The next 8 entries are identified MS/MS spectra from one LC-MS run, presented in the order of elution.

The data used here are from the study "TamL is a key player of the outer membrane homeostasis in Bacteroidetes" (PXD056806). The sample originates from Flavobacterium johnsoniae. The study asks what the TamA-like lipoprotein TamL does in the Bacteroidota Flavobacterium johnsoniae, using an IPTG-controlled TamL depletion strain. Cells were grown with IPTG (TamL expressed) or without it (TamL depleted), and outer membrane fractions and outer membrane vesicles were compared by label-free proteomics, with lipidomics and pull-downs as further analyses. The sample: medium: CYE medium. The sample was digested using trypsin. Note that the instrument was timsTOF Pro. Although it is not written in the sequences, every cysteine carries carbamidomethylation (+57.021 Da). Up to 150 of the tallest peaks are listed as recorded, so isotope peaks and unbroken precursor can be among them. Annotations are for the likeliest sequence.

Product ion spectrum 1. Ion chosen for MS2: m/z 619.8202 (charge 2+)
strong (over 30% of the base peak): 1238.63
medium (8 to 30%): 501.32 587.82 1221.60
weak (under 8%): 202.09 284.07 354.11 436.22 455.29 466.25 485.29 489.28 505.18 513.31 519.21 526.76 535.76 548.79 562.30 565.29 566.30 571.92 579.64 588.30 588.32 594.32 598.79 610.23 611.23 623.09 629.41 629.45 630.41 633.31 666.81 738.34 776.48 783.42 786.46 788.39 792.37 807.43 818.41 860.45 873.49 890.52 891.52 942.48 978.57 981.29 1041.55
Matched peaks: 501.32: y4, 629.41: y5, 776.48: y6, 890.52: y7, 489.28: y8++, 610.23: b5, 738.34: b6, 873.49: y7-NH3, 1238.63: p
Best match: M[Oxidation]NSNFKPTKR
Confidence: 90%
Explained intensity: 52%
Stretches of unproven order: M1-N2, P7-R10

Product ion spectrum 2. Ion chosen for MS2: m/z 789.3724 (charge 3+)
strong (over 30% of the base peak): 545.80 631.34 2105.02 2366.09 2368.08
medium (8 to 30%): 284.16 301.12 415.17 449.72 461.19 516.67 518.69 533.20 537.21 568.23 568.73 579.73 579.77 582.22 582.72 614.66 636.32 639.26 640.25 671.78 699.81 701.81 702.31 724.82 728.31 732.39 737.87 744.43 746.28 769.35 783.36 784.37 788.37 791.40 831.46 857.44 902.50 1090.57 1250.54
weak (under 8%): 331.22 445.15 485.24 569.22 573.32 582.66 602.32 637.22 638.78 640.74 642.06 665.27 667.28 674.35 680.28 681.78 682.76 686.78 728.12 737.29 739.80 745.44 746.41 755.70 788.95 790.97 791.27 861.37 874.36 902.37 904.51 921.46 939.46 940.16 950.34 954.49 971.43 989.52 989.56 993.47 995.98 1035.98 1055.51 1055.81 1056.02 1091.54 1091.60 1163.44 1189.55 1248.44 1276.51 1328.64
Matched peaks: 631.34: y6, 744.43: y7, 831.46: y8, 902.50: y9, 989.52: y10, 1090.57: y11, 545.80: y11++, 602.32: y12++, 857.44: y16++, 995.98: y18++, 2105.02: y19, 1163.44: b9, 582.22: b9++, 1276.51: b10, 791.40: y15-H2O++, 680.28: b11-H2O++, 783.36: p-H2O+++, 2366.09: p, 415.17: int(YNH), 582.72: b9++ 13C, 745.44: y7 13C
Best match: TCNNYNHCVLTSASISPDGKK
Confidence: 99%
Explained intensity: 42%
Stretches of unproven order: T1-C2, N4-Y5, N6-V9, S16-K21

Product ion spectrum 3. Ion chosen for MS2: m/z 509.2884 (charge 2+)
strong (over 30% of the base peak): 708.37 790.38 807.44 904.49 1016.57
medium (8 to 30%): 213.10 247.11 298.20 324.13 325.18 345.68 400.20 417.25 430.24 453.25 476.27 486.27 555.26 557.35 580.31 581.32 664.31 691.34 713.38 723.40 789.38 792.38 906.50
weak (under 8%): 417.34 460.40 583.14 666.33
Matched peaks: 417.25: y3, 580.31: y4, 708.37: y5, 807.44: y6, 904.49: y7, 691.34: y5-NH3, 345.68: y5-H2O++
Best match: IPVQYIER
Confidence: 99%
Explained intensity: 41%
Stretches of unproven order: I6-R8

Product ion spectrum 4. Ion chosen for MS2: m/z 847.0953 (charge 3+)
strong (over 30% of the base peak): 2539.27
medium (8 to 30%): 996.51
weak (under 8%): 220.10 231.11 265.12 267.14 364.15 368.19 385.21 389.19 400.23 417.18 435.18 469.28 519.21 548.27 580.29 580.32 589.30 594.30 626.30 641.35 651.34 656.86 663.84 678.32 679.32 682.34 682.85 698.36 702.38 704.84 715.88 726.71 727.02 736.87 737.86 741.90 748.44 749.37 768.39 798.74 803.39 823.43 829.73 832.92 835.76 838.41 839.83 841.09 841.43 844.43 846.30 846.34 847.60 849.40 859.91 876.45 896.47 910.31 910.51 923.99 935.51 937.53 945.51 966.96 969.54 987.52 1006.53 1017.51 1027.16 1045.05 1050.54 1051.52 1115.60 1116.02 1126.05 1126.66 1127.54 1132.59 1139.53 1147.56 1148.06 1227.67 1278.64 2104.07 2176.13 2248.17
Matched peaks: 594.30: y5, 589.30: y10++, 1278.64: y11, 768.39: y13++, 896.47: y15++, 996.51: y17++, 2176.13: y19, 364.15: b3, 435.18: b4, 548.27: b5, 876.45: b8, 1132.59: b10, 803.39: b14++, 1147.56: b20++, 580.29: y10-H2O++, 823.43: y14-H2O++, 987.52: y17-H2O++, 417.18: b4-H2O, 736.87: b13-H2O++, 265.12: a2, 841.09: p-H2O+++, 2539.27: p, 841.43: p-H2O+++ 13C, 1148.06: b20++ 13C
Best match: EYAALEAKQKETQDLLNSCTVK
Confidence: 90%
Explained intensity: 65%
Stretches of unproven order: E1-A3, E6-A7, Q13-D14, L15-N17, S18-T20, V21-K22

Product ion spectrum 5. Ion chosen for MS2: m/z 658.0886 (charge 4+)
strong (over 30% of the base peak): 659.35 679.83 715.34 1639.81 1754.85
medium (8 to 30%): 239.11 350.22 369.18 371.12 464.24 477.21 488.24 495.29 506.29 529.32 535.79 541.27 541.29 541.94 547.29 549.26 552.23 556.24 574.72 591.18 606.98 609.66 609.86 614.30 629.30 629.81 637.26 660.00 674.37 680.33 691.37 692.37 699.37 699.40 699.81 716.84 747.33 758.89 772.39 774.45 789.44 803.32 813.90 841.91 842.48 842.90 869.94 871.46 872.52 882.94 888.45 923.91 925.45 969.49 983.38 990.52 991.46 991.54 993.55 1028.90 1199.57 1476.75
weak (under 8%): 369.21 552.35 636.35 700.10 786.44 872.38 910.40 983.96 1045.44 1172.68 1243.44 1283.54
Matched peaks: 464.24: y8++, 629.30: y11++, 679.83: y12++, 715.34: y13++, 1639.81: y15, 1754.85: y16, 691.37: b7, 990.52: b10, 636.35: b13++, 786.44: b8-H2O, 629.81: y11++ 13C, 680.33: y12++ 13C, 991.54: b10 13C
Best match: FKTSGLGIADPIATNDTPEGRAQNR
Confidence: 90%
Explained intensity: 31%
Stretches of unproven order: F1-G7, I8-A9, P11-I12, N15-T17, P18-R25

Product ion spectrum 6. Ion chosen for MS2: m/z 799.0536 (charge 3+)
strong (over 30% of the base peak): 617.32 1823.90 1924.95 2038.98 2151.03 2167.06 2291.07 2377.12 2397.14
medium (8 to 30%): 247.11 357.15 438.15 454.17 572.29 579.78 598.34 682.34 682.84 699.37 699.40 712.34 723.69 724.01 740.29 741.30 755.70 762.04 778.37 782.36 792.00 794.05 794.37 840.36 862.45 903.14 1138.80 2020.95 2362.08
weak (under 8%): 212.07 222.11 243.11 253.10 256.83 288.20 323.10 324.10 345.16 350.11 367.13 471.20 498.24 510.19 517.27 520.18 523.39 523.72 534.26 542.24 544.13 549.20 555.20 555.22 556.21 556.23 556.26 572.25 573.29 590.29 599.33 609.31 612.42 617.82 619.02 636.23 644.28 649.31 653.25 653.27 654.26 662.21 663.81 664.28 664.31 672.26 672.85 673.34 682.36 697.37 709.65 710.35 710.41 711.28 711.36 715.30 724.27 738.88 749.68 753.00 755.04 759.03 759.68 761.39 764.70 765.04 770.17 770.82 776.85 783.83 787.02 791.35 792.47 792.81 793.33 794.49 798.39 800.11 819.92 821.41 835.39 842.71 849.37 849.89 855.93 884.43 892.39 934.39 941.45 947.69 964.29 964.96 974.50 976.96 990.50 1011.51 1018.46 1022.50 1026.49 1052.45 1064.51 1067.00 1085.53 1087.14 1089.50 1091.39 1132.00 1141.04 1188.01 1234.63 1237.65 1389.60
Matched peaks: 288.20: y2, 598.34: y4, 699.37: y5, 862.45: y6, 990.50: y7, 617.32: y9++, 819.92: y12++, 1823.90: y15, 1924.95: y16, 2038.98: y17, 2167.06: y18, 1141.04: y19++, 357.15: b3, 471.20: b4, 572.25: b5, 682.36: y5-NH3, 673.34: y10-NH3++, 2020.95: y17-H2O, 1011.51: y17-NH3++, 212.07: b2-NH3, 454.17: b4-NH3, 555.22: b5-NH3, 740.29: b8-NH3, 840.36: b15-NH3++
Best match: NNQNTGGAYIEKDQYTYFIR
Confidence: 99%
Explained intensity: 29%
Stretches of unproven order: G6-A8, Y9-E11, K12-D13, Y17-F18, I19-R20

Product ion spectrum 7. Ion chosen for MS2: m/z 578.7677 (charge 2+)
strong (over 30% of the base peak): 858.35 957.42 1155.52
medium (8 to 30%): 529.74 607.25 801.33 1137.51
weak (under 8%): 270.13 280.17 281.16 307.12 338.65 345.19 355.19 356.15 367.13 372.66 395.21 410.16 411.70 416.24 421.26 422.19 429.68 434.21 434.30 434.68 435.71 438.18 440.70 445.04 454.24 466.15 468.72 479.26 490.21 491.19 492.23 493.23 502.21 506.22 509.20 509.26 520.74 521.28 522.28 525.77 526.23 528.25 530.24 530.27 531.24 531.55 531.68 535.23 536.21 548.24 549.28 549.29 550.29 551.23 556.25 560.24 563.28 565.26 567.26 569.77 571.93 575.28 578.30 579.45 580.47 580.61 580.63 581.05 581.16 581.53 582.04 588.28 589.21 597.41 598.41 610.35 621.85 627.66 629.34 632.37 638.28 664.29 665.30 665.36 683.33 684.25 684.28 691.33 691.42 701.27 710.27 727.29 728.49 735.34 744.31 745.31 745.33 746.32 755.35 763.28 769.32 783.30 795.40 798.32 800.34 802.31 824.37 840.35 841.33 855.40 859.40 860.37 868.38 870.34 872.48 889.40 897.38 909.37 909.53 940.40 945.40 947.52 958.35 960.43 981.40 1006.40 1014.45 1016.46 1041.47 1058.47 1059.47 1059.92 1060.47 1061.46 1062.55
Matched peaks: 607.25: y5, 744.31: y6, 372.66: y6++, 858.35: y7, 429.68: y7++, 727.29: y6-NH3, 840.35: y7-H2O, 841.33: y7-NH3, 281.16: b3-H2O
Best match: ANINHESEDK
Confidence: 85%
Explained intensity: 17%
Stretches of unproven order: A1-I3, E6-K10

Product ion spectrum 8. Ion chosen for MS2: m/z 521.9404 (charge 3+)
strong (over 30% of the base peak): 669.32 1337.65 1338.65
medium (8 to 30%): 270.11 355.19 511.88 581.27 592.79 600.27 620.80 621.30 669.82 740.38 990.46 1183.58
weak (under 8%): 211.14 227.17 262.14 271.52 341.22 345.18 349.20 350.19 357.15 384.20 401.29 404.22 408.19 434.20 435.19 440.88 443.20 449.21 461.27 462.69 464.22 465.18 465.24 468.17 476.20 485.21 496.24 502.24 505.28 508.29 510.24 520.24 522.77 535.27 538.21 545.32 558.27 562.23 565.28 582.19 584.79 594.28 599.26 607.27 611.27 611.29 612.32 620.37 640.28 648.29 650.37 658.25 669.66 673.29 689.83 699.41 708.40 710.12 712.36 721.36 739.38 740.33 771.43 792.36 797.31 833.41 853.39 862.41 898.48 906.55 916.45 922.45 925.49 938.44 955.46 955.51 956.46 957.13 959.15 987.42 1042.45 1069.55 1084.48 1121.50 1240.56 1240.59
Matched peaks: 464.22: y4, 611.29: y5, 739.38: y6, 955.46: y8, 1183.58: y10, 1240.59: y11, 620.80: y11++, 1337.65: y12, 669.32: y12++, 227.17: b2, 721.36: y6-H2O, 938.44: y8-NH3, 270.11: int(PGD), 345.18: int(SEK), 465.18: int(FDMA), 520.24: int(EKFD), 621.30: y11++ 13C, 669.82: y12++ 13C, 1338.65: y12 13C
Best match: LLPGDLSEKFDMAK
Confidence: 99%
Explained intensity: 47%
Stretches of unproven order: D5-L6, S7-E8, D11-K14